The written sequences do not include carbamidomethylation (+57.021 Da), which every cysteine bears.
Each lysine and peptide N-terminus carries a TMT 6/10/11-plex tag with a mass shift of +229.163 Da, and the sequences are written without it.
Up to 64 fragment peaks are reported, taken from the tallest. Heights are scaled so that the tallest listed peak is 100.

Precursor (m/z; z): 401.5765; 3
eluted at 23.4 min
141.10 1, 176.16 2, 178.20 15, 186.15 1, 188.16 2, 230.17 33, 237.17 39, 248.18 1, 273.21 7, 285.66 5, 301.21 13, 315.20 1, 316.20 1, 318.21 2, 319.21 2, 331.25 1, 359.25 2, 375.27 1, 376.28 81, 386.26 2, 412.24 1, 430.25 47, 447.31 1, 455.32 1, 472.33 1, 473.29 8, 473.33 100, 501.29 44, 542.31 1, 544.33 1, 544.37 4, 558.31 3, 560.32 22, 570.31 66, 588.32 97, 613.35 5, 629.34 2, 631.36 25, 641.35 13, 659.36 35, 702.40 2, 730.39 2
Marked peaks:
376.28	y(1) +K
473.33	y(2) +P
237.17	y(2)(2+)
544.37	y(3) +A
316.20	y(4)(2+) +S
301.21	b(1) +A
430.25	b(2) +E
501.29	b(3) +A
659.36	b(5) +AS
730.39	b(6) +A
359.25	y(1)-NH3
455.32	y(2)-H2O
412.24	b(2)-H2O
641.35	b(5)-H2O
273.21	a(1)
473.29	a(3)
631.36	a(5)
702.40	a(6)
230.17	whole tag
Candidate sequences:
  AEAASAPK | 0.70
  AEAAASPK | 0.05
Two adjacent residues could be the other way round.
Precursor neutral mass: 1201.708 Da

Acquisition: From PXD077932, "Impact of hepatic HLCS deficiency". In terms of species, the sample is from Mus musculus. The peptides result from digestion with trypsin. Mass spectrometer Orbitrap Fusion Lumos, fragmentation HCD.